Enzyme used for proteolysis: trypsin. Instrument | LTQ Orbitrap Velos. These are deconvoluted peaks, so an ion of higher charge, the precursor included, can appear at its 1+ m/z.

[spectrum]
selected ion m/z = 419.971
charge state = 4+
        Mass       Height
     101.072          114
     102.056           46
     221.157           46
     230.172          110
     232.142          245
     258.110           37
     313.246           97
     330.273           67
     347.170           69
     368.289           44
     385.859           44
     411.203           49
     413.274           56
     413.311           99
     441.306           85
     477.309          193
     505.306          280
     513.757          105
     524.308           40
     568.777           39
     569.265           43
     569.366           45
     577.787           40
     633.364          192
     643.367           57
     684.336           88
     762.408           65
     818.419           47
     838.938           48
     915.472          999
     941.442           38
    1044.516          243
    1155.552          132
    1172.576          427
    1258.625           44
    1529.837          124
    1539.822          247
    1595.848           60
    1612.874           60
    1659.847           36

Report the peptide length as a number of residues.
The peptide is 12 residues long.

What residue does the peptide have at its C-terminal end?
Arginine, written R.

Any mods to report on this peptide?
Yes. Modification list: oxidation on M1 and a TMT 6/10/11-plex tag on K2.

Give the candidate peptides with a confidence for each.
M(+15.99)K(+229.16)QEPVRTDDGR
Conf.: 0.99
Next best: none found

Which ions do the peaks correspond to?
mz,ion
232.142,y2
347.170,y3
818.419,y7
915.472,y8
1044.516,y9
1172.576,y10
1529.837,y11
505.306,b2
633.364,b3
762.408,b4
513.757,y9-H2O(2+)
1155.552,y10-NH3
577.787,y10-H2O(2+)
441.306,b2-CH4SO
569.366,b3-CH4SO
477.309,a2
838.938,p(2+)
258.110,int QE
684.336,int PVRTDD
101.072,immonium Q
102.056,immonium E
230.172,cleaved tag

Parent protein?
Rho-related GTP-binding protein RhoB (Rhob, P62746), residues 134 to 145.